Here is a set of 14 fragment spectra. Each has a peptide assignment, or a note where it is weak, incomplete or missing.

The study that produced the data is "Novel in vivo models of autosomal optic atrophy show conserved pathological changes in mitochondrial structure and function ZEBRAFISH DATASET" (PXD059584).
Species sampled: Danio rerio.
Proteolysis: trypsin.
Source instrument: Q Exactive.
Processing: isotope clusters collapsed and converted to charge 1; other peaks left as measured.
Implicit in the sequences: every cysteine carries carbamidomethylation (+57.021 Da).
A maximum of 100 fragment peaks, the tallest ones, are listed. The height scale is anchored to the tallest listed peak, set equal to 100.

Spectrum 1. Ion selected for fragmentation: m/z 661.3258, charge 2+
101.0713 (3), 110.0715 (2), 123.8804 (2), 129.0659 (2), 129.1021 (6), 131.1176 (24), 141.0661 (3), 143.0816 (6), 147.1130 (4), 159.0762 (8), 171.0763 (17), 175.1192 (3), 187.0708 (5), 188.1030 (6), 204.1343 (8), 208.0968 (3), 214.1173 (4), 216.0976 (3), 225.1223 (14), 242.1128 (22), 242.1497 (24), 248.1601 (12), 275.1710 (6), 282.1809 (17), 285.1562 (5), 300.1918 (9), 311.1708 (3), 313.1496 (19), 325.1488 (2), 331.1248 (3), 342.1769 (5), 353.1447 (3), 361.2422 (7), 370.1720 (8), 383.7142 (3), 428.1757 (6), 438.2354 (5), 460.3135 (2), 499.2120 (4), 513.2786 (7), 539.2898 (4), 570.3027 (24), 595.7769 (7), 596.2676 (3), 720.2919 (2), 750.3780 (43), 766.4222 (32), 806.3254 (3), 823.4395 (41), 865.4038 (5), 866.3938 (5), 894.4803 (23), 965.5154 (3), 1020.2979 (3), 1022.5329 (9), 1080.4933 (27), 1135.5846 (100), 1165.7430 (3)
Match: unidentified

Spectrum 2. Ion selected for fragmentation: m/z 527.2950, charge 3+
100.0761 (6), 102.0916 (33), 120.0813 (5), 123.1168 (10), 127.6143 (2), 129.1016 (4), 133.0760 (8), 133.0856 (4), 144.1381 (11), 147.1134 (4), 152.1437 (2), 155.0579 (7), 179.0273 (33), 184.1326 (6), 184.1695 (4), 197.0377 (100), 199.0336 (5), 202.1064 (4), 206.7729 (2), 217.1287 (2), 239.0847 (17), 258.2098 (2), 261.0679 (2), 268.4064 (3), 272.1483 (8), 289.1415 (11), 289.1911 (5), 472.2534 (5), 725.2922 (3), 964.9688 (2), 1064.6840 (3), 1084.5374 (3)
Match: no confident match

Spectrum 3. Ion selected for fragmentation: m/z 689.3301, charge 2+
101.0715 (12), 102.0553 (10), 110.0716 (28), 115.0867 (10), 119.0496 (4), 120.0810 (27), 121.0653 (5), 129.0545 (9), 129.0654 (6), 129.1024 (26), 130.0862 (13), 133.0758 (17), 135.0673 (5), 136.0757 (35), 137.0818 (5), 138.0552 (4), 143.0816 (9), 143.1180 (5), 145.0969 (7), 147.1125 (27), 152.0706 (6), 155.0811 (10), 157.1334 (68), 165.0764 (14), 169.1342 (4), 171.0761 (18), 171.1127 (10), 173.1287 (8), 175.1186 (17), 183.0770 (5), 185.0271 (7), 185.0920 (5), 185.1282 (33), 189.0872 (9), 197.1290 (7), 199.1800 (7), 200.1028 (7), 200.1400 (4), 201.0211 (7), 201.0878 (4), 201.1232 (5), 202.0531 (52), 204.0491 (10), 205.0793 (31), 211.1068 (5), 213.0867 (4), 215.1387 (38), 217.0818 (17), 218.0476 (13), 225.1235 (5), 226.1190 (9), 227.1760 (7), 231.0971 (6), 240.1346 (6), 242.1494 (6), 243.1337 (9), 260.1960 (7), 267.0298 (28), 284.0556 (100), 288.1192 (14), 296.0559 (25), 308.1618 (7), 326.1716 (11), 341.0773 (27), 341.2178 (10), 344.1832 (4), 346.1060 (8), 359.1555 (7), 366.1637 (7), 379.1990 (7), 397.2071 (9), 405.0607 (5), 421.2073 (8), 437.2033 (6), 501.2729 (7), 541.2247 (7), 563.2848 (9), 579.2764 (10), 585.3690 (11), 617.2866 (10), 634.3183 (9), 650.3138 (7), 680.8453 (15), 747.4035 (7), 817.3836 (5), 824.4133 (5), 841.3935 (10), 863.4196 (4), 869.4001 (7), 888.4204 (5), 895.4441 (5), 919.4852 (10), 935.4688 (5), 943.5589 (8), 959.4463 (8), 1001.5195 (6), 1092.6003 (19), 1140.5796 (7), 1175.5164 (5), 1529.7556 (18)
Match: none found

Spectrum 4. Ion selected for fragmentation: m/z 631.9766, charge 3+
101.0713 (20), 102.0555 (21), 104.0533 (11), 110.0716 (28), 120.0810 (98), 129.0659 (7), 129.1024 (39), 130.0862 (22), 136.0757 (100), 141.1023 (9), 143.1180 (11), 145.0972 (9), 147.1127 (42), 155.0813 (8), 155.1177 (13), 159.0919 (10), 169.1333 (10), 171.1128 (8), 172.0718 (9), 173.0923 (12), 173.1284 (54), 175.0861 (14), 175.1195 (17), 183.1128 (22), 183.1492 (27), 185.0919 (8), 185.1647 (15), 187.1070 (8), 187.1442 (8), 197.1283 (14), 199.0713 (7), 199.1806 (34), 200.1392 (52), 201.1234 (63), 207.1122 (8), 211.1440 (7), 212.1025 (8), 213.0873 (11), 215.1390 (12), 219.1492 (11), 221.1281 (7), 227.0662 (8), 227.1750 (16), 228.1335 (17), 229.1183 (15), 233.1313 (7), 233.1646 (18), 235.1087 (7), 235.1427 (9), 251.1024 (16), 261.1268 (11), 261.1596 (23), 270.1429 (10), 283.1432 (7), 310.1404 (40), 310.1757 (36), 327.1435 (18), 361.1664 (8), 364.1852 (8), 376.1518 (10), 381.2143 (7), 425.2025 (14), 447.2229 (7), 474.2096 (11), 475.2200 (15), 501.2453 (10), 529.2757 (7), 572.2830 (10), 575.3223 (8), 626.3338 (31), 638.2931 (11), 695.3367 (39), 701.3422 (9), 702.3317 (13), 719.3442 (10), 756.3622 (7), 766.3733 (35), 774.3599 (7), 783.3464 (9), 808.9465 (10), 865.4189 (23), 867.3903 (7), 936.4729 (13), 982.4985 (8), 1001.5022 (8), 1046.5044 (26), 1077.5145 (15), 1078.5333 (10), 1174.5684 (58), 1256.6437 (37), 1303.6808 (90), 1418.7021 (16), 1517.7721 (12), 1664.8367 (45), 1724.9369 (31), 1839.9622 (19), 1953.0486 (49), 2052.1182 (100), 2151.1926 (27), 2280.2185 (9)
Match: TQRM[Oxidation]QRQTTEPASSTR
Probability: 40%
Could also be: nothing close
What each peak is:
101.0713 → immonium Q
102.0555 → immonium E
104.0533 → immonium M
175.1195 → y1
212.1025 → b2-H2O
213.0873 → b2-NH3
766.3733 → b13^2
1046.5044 → b8
1077.5145 → y10
1664.8367 → y14

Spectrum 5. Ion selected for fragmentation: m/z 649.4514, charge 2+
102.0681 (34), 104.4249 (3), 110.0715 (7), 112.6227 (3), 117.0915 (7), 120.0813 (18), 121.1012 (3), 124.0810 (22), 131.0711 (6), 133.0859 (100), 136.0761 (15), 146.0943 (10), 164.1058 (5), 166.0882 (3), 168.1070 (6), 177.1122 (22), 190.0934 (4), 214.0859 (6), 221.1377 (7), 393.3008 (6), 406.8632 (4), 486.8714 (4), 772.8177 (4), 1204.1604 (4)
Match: not identified

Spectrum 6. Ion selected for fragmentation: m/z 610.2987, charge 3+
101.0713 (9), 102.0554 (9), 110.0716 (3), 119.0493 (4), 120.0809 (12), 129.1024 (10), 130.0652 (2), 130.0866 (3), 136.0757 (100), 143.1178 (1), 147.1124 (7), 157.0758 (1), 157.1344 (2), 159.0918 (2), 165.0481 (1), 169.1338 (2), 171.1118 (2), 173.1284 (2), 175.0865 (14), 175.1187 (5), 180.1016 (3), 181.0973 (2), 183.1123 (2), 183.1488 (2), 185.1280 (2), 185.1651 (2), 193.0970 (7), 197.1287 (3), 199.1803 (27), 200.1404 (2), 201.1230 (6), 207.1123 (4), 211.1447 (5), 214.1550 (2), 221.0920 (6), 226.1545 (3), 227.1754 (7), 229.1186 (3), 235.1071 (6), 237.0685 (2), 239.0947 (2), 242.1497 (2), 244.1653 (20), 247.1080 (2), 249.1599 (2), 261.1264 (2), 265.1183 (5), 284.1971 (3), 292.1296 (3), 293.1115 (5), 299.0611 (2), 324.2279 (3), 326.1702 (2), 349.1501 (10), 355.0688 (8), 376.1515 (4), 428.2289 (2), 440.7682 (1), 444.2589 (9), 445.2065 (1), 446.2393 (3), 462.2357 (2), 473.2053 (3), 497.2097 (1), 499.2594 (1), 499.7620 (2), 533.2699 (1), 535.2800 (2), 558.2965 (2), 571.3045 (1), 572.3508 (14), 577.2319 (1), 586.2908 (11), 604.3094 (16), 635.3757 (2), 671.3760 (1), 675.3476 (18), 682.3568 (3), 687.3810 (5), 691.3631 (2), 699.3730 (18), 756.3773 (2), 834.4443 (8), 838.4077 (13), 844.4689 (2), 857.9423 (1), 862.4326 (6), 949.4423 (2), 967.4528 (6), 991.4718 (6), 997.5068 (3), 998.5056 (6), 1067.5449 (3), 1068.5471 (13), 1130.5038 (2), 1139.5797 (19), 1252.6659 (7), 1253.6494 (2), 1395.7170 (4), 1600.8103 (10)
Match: none found

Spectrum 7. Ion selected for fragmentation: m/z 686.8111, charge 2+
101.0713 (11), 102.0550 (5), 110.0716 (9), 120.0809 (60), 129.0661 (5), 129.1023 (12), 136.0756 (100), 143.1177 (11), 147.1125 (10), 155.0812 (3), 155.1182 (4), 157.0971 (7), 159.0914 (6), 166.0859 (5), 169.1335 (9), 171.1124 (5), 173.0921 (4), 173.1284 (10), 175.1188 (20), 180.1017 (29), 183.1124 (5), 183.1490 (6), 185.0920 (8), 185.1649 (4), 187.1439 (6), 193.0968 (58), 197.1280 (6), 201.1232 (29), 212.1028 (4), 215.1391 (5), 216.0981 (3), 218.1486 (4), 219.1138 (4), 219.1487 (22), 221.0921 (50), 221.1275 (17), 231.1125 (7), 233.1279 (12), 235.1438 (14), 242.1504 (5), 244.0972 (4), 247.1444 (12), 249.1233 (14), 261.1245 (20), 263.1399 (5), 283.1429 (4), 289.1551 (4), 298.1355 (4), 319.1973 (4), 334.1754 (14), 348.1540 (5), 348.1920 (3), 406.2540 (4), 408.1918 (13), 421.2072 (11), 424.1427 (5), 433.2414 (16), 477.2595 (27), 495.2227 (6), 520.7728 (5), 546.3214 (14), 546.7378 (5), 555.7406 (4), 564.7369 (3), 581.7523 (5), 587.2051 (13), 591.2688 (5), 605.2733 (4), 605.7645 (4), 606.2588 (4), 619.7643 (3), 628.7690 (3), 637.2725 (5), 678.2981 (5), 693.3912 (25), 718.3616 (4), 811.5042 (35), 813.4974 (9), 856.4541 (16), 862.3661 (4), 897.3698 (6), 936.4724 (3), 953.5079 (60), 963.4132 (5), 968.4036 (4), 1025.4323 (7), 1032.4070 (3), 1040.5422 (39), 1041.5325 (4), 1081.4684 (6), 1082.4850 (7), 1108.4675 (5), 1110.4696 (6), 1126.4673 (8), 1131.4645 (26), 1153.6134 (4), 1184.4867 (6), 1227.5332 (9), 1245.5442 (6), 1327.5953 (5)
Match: no peptide assigned

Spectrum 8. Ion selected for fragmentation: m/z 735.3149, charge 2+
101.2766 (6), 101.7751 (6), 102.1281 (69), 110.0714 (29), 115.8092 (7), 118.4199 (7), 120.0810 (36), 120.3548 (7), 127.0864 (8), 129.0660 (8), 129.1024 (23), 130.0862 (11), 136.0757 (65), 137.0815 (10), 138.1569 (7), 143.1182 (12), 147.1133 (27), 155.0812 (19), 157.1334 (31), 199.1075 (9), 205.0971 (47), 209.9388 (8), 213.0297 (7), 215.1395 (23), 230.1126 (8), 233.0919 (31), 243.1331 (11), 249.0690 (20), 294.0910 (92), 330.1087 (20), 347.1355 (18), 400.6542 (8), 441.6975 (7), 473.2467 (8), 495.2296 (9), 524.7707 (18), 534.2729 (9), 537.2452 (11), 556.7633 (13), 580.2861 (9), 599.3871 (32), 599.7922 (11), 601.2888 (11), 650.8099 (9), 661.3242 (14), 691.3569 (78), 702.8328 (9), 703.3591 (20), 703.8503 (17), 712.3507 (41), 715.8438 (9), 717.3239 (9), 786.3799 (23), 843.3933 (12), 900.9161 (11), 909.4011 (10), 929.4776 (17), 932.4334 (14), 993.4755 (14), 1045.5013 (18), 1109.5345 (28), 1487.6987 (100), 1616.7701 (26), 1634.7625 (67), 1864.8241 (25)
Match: no peptide assigned

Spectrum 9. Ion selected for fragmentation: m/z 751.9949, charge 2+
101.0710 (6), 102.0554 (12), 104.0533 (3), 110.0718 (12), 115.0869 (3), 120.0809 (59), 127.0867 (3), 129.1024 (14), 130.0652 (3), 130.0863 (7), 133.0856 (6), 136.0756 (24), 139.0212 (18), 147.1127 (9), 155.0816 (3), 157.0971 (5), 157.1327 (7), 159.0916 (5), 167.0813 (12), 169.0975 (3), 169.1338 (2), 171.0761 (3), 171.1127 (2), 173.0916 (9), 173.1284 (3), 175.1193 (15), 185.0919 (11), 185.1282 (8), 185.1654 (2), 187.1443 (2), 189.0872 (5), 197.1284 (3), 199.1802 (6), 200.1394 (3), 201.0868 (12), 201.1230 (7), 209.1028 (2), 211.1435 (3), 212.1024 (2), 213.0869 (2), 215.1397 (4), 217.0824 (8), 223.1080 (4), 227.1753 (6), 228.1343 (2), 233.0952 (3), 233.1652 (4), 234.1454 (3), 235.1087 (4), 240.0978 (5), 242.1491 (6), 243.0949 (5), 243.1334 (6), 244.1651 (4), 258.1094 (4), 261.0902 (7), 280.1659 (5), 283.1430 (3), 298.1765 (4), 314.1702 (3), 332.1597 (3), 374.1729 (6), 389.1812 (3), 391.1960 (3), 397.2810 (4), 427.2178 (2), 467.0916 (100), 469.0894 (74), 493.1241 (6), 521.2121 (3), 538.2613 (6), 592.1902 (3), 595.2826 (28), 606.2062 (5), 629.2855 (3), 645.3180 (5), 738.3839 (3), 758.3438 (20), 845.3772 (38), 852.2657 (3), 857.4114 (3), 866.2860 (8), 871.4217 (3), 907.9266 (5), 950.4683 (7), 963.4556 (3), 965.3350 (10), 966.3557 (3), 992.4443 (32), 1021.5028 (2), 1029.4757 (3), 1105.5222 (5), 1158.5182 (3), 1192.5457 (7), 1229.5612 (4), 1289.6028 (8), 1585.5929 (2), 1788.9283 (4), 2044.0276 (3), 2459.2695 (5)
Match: not identified

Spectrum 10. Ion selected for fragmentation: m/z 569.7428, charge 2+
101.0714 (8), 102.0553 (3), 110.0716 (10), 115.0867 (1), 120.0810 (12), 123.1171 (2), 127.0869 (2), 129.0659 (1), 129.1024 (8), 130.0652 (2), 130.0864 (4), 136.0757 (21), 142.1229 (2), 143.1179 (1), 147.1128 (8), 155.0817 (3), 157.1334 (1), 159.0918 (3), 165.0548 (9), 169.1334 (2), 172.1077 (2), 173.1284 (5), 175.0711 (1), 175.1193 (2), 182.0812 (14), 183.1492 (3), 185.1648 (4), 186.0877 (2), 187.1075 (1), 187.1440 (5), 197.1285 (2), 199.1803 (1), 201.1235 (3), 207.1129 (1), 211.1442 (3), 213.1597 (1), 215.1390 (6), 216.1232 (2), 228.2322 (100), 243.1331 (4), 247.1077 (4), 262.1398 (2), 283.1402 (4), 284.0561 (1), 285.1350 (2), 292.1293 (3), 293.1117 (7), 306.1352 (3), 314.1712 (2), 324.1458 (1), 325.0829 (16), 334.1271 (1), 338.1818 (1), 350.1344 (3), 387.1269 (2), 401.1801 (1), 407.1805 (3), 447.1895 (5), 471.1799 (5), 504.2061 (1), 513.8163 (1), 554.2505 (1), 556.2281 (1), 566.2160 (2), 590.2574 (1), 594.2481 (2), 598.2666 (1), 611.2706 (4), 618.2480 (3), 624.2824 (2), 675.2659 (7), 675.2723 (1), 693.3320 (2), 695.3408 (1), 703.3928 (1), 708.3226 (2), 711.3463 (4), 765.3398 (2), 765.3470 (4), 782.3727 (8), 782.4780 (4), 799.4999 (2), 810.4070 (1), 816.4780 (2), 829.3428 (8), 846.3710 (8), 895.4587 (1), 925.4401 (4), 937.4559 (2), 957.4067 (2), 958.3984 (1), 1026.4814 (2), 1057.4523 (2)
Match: unassigned

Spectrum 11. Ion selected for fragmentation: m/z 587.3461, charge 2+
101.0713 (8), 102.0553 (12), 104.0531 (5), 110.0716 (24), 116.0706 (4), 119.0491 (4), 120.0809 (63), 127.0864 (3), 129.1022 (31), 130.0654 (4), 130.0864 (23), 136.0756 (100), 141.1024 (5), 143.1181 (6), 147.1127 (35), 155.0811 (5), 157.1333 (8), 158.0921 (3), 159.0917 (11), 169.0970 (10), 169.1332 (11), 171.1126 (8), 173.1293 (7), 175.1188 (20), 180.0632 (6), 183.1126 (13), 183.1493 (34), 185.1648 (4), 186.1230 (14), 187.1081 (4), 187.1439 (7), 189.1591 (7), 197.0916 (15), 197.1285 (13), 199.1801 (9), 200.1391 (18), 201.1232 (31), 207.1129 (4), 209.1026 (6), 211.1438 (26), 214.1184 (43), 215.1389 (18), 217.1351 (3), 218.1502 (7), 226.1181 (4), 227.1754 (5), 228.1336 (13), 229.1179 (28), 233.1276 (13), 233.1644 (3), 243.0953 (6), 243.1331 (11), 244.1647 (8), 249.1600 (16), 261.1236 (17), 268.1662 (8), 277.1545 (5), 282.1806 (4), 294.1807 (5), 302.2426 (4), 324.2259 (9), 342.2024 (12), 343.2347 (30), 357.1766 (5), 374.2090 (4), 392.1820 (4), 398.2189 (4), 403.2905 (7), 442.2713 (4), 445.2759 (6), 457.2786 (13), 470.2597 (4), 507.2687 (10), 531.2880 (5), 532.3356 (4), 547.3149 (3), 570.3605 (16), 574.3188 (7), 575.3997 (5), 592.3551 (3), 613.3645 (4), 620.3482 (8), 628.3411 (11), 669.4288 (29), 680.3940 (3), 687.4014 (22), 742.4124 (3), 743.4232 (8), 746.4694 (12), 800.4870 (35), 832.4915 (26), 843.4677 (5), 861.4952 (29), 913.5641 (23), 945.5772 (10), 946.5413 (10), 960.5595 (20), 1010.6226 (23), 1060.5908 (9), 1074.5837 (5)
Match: LDLYVLNPVK
Probability: 98%
Could also be: nothing close
Calculated monoisotopic mass: 1172.6805 Da | Error: -2.4 ppm
What each peak is:
129.1022 → y1-H2O
130.0864 → y1-NH3
136.0756 → immonium Y
147.1127 → y1
201.1232 → a2
229.1179 → b2
342.2024 → b3
343.2347 → y3
392.1820 → int. DLY
457.2786 → y4
570.3605 → y5
669.4288 → y6
832.4915 → y7
945.5772 → y8
Another precursor seems to contribute: YPLLLENIAK, 2+, precursor 587.35. Ions: y2 218.1502, b2 261.1236, b3 374.2090, y4 445.2759, y5 574.3188, y6 687.4014, y7 800.4870, y9 1010.6226

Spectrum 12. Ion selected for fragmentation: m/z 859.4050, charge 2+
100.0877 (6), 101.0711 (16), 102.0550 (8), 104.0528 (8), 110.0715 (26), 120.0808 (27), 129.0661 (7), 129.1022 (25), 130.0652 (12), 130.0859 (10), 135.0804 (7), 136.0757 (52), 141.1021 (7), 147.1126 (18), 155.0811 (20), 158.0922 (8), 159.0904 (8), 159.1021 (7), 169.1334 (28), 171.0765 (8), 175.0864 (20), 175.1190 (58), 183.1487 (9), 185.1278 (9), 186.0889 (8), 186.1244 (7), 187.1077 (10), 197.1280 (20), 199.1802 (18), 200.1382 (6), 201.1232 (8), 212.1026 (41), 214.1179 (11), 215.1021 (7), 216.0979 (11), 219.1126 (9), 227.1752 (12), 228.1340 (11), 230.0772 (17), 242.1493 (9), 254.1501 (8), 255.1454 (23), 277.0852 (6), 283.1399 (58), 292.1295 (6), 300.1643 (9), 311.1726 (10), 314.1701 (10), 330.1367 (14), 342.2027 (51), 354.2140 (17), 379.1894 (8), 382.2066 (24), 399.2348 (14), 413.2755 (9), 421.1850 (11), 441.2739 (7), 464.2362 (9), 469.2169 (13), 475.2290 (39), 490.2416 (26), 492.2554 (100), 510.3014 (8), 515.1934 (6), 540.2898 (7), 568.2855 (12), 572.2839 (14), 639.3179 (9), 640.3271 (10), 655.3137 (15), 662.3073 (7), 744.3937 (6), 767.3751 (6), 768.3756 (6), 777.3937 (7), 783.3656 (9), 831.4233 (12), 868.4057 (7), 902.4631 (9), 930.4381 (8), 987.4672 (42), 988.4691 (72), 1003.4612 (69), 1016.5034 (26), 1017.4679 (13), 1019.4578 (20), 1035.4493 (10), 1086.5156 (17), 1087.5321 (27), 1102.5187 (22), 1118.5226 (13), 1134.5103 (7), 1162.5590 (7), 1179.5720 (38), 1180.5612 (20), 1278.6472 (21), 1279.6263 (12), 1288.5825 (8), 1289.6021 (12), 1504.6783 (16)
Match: none found

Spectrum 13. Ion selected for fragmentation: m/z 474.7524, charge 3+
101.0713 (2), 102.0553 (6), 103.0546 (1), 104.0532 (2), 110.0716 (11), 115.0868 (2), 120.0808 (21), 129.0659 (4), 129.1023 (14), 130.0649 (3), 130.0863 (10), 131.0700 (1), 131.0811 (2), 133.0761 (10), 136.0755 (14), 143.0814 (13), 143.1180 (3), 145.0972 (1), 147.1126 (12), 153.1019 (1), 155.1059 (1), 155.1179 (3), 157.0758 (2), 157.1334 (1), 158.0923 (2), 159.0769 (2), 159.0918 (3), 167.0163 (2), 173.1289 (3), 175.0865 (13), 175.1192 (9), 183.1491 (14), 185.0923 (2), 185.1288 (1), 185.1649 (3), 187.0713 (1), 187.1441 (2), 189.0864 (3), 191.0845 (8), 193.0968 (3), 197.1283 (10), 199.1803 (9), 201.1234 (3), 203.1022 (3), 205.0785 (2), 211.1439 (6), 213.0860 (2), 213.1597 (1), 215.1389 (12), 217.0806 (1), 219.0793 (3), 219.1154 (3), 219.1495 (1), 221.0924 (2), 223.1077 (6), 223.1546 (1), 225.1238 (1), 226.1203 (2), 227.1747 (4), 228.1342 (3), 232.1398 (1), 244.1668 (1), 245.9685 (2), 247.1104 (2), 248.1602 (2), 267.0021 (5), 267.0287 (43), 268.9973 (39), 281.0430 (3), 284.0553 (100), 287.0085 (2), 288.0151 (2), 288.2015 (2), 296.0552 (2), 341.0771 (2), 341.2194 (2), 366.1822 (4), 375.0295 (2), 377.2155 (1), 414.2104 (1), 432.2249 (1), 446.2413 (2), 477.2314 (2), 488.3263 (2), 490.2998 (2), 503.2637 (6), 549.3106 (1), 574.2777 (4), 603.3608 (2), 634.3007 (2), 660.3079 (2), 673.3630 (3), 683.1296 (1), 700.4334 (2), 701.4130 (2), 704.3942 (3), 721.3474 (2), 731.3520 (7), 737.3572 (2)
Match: no confident match

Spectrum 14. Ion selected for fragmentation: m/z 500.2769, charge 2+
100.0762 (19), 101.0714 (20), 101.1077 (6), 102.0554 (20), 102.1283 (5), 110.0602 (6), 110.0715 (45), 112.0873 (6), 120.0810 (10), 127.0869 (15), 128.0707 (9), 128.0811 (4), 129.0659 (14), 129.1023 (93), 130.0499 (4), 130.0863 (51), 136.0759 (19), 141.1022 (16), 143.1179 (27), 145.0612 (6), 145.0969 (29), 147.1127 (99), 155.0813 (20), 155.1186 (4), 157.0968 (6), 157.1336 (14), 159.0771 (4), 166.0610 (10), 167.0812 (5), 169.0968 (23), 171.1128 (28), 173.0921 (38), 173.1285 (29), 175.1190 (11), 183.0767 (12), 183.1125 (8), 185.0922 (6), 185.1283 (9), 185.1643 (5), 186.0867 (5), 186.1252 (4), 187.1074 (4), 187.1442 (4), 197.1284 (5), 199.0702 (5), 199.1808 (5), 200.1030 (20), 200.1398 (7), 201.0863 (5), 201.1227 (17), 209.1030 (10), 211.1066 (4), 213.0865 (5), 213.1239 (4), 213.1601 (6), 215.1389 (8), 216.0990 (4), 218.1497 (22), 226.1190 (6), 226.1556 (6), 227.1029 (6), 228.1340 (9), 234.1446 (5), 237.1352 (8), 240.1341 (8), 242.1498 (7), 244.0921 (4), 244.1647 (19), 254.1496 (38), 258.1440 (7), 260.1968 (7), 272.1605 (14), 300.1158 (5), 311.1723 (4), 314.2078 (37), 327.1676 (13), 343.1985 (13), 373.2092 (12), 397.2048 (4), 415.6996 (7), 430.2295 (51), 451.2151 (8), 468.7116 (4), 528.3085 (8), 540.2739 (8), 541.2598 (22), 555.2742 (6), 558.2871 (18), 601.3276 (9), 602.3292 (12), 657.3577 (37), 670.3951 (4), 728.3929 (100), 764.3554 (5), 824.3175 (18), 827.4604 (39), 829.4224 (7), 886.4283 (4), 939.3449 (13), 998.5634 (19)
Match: no peptide assigned